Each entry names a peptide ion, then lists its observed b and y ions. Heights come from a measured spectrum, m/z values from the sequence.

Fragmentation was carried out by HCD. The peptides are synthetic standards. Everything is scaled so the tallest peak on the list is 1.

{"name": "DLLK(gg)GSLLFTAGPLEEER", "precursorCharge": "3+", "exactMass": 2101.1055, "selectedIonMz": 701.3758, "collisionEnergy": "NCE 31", "mz": [175.119, 229.118, 304.162, 342.202, 386.695, 415.206, 433.204, 450.725, 477.785, 501.249, 562.247, 574.783, 584.340, 601.843, 641.362, 665.872, 675.331, 728.394, 772.384, 829.405, 841.478, 880.963, 900.442, 937.505, 954.562, 1001.490, 1101.630, 1148.558, 1202.678, 1261.642, 1330.737], "i": [0.06, 0.30, 0.08, 0.10, 0.41, 0.19, 0.09, 0.05, 0.02, 0.04, 0.19, 0.02, 0.08, 0.03, 0.02, 0.01, 0.13, 0.03, 0.63, 1.00, 0.11, 0.03, 0.44, 0.04, 0.18, 0.29, 0.06, 0.12, 0.02, 0.01, 0.02], "ion": ["y1", "b2", "y2", "b3", "y6 2+", "y7 2+", "y3", "y8 2+", "b8 2+", "y9 2+", "y4", "y10 2+", "b4", "b10 2+", "b5", "b12 2+", "y5", "b6", "y6", "y7", "b7", "y15 2+", "y8", "y16 2+", "b8", "y9", "b9", "y10", "b10", "y11", "b12"]}

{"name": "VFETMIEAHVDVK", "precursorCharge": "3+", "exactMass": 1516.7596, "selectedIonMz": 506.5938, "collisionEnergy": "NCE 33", "mz": [147.113, 246.181, 247.144, 299.171, 334.690, 361.208, 376.187, 399.211, 455.753, 460.277, 477.234, 521.273, 571.797, 597.336, 636.319, 668.373, 709.853, 797.415, 910.499, 1041.540, 1142.587, 1271.630], "i": [0.44, 1.00, 0.41, 0.02, 0.02, 0.17, 0.05, 0.03, 0.16, 0.17, 0.02, 0.11, 0.15, 0.24, 0.09, 0.37, 0.07, 0.67, 0.46, 0.19, 0.15, 0.01], "ion": ["y1", "y2", "b2", "y5 2+", "y6 2+", "y3", "b3", "y7 2+", "y8 2+", "y4", "b4", "y9 2+", "y10 2+", "y5", "y11 2+", "y6", "y12 2+", "y7", "y8", "y9", "y10", "y11"]}

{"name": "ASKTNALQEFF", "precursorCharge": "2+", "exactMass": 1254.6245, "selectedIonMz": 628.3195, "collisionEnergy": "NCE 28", "mz": [159.076, 166.086, 287.171, 313.155, 343.695, 388.219, 407.725, 442.197, 472.246, 502.262, 545.780, 570.256, 573.299, 683.340, 686.383, 754.377, 814.442, 943.484, 969.468, 1090.553, 1097.563], "i": [0.07, 0.98, 0.06, 1.00, 0.06, 0.06, 0.30, 0.11, 0.58, 0.13, 0.07, 0.14, 0.29, 0.05, 0.44, 0.02, 0.35, 0.88, 0.01, 0.20, 0.04], "ion": ["b2", "y1", "b3", "y2", "b7 2+", "b4", "b8 2+", "y3", "b9 2+", "b5", "b10 2+", "y4", "b6", "y5", "b7", "y6", "b8", "b9", "y8", "b10", "y9"]}

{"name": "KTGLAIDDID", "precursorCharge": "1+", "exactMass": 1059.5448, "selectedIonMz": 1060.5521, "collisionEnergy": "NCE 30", "mz": [230.150, 247.129, 287.171, 400.255, 471.293, 477.183, 584.377, 590.267, 661.304, 699.404, 814.430, 831.409, 927.515, 932.457], "i": [0.07, 0.02, 0.03, 0.28, 0.65, 0.03, 0.80, 0.04, 0.04, 0.73, 1.00, 0.05, 0.71, 0.06], "ion": ["b2", "y2", "b3", "b4", "b5", "y4", "b6", "y5", "y6", "b7", "b8", "y8", "b9", "y9"]}

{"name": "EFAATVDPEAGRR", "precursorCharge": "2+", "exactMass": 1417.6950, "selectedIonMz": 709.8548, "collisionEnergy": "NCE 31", "mz": [175.119, 277.118, 343.191, 348.155, 400.704, 419.193, 450.238, 459.279, 500.762, 520.240, 536.281, 571.799, 619.309, 645.333, 685.374, 734.336, 800.401, 899.469, 1000.517, 1071.554, 1142.591, 1244.591], "i": [0.15, 0.10, 1.00, 0.16, 0.02, 0.08, 0.02, 0.09, 0.03, 0.05, 0.05, 0.08, 0.02, 0.12, 0.93, 0.15, 0.04, 0.03, 0.04, 0.02, 0.02, 0.02], "ion": ["y1", "b2", "y6 2+", "b3", "y7 2+", "b4", "y8 2+", "y4", "y9 2+", "b5", "y10 2+", "y11 2+", "b6", "y12 2+", "y6", "b7", "y7", "y8", "y9", "y10", "y11", "b12"]}

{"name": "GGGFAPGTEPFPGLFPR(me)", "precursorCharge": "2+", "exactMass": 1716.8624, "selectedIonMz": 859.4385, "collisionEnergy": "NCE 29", "mz": [286.187, 319.140, 390.177, 433.256, 472.771, 487.230, 544.251, 645.299, 664.854, 774.342, 847.482, 944.535, 1018.463, 1073.578, 1174.625, 1231.647, 1328.700, 1399.737], "i": [0.05, 0.08, 0.11, 0.05, 0.03, 0.02, 0.01, 0.01, 1.00, 0.07, 0.03, 0.70, 0.01, 0.12, 0.06, 0.13, 0.83, 0.04], "ion": ["y2", "b4", "b5", "y3", "y8 2+", "b6", "b7", "b8", "y12 2+", "b9", "y7", "y8", "b11", "y9", "y10", "y11", "y12", "y13"]}

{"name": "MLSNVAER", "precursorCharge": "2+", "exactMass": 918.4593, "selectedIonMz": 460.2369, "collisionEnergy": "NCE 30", "mz": [175.119, 245.132, 304.162, 332.164, 375.199, 474.267, 588.310, 675.342, 788.426], "i": [0.12, 0.14, 0.03, 0.03, 0.17, 0.09, 0.14, 1.00, 0.21], "ion": ["y1", "b2", "y2", "b3", "y3", "y4", "y5", "y6", "y7"]}